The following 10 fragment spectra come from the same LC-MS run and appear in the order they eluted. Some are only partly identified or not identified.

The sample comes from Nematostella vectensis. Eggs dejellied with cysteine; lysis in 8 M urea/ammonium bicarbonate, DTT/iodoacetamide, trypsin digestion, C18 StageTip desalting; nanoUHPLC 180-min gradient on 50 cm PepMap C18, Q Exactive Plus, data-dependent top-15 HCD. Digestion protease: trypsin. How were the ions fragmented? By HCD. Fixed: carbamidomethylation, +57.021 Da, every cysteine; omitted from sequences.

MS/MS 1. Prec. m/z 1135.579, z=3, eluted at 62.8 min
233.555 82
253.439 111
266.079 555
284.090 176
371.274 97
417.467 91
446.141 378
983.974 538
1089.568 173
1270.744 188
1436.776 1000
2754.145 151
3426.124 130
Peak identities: -
Sequences that fit: no reliable match

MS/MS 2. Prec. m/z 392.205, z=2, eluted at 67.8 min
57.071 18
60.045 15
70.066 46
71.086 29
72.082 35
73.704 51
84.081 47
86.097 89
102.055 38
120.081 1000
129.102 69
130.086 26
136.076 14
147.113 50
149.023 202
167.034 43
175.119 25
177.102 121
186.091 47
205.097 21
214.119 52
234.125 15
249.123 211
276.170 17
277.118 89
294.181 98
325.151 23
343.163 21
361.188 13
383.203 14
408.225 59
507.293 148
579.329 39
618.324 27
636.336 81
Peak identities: -
Sequences that fit: not identified

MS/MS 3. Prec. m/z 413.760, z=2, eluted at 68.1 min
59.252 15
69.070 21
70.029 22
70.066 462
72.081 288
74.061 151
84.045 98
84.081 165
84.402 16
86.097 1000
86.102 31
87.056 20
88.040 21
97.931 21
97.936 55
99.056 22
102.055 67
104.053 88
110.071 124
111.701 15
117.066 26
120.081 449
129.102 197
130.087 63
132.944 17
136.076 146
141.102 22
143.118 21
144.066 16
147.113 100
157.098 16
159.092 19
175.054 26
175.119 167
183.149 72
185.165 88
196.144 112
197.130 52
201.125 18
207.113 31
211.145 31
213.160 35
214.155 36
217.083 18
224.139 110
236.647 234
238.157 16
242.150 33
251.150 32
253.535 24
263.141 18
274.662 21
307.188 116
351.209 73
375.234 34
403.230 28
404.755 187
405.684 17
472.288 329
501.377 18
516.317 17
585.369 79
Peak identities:
ion	m/z
y_1	175.119
y_3	375.234
y_4	472.288
y_4++	236.647
y_5	585.369
b_2	242.150
b_2-H2O	224.139
a_2	214.155
parent-H2O++	404.755
internal-LP-CO	183.149
internal-LS	201.125
internal-LP	211.145
P immonium	70.066
Q-NH3 immonium	84.045
L/I immonium	86.097
Sequences that fit:
1. QLLPLSR 35%

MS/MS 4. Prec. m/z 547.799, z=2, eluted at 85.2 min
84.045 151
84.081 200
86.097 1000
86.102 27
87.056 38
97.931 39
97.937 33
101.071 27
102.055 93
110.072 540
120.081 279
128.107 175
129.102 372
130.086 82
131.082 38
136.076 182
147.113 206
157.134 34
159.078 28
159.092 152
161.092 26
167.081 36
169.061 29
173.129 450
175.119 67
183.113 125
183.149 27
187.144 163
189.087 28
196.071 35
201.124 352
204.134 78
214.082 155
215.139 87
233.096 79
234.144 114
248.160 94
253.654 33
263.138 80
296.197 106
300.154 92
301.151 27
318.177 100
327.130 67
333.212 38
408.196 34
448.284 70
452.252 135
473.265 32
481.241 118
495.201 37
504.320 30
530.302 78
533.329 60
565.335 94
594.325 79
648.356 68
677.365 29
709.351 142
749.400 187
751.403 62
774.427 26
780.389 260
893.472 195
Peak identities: -
Sequences that fit: no peptide assigned

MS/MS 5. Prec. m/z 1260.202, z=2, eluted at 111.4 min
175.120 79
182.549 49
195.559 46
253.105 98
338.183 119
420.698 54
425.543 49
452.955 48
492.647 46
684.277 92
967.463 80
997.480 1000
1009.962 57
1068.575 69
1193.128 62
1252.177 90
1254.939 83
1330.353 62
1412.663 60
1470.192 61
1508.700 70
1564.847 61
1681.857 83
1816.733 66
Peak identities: -
Sequences that fit: unassigned

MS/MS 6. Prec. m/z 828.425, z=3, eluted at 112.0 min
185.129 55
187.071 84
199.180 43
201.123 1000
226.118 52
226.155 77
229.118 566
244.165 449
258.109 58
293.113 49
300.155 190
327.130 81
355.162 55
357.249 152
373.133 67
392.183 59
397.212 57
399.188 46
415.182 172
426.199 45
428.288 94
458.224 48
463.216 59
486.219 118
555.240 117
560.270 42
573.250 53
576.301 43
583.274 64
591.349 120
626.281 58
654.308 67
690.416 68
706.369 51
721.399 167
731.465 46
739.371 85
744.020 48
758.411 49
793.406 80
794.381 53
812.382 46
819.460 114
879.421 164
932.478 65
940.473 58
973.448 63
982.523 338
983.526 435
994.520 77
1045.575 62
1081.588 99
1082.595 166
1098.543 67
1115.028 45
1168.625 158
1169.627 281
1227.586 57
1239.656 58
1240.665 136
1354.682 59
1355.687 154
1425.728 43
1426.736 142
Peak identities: -
Sequences that fit: unassigned
Seems to contain ions of: DIADASVYEVYALPK (2+, m/z 827.42): b_2 229.118, y_2 244.165, b_3 300.155, y_3 357.249, b_4 415.182, y_4 428.288, b_5 486.219, b_6 573.250, y_5 591.349, y_6 690.416, y_7 819.460, y_8 982.523, y_9 1081.588, y_10 1168.625, y_11 1239.656, y_12 1354.682, y_13 1425.728

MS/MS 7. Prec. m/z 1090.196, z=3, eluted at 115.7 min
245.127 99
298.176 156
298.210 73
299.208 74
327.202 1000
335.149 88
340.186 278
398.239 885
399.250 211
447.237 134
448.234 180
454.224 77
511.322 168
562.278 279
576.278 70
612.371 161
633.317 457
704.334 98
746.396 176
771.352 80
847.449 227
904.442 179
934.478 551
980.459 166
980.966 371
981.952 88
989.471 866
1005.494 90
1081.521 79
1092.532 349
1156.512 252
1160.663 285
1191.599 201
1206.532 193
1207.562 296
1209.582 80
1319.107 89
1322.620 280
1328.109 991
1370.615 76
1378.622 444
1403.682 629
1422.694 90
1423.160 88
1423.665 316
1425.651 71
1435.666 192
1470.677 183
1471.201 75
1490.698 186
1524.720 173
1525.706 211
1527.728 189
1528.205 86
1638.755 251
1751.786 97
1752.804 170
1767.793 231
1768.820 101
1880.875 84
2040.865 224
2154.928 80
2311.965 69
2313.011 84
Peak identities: -
Sequences that fit: unidentified
Seems to contain ions of: SLPIENTTDCLSTLANLCR (2+, m/z 1089.53): b_3 298.176, y_2 335.149, y_3 448.234, y_4 562.278, y_5 633.317, y_6 746.396, y_7 847.449, y_8 934.478, y_11 1322.620, y_12 1423.665, y_13 1524.720, y_14 1638.755, y_15 1767.793, y_16 1880.875

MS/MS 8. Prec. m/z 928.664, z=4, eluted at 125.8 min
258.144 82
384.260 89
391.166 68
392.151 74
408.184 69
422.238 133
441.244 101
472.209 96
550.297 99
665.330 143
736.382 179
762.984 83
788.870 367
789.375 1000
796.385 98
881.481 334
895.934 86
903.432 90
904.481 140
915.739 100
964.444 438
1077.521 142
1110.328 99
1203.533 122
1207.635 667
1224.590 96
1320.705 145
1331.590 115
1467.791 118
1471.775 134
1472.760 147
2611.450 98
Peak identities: -
Sequences that fit: no confident match

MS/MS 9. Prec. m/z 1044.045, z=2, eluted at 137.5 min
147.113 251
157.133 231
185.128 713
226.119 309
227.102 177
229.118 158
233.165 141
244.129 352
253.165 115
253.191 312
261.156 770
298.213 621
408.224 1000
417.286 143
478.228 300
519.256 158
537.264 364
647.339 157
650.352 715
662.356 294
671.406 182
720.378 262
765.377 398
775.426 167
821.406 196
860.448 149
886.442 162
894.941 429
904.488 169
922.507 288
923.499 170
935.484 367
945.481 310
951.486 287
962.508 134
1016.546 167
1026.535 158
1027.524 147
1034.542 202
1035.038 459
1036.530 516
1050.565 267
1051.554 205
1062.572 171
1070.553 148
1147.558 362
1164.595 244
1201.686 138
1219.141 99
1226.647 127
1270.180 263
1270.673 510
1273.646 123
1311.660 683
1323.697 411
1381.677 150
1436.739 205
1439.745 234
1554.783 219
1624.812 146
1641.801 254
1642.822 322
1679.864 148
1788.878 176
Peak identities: -
Sequences that fit: unknown
Seems to contain ions of: LAIFSDKFQTGLDLEFNK (2+, m/z 1043.54): y_1 147.113, b_2 185.128, y_2 261.156, b_3 298.213, y_3 408.224, y_4 537.264, b_6 647.339, y_5 650.352, y_6 765.377, b_8 922.507, y_8 935.484, y_9 1036.530, b_9 1050.565, y_10 1164.595, y_11 1311.660, b_13 1436.739, y_12 1439.745, y_13 1554.783, y_15 1788.878

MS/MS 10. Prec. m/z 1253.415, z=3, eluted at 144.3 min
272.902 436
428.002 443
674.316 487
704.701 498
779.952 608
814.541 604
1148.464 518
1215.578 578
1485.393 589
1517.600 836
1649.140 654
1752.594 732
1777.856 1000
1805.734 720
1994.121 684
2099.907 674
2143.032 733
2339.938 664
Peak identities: -
Sequences that fit: no confident match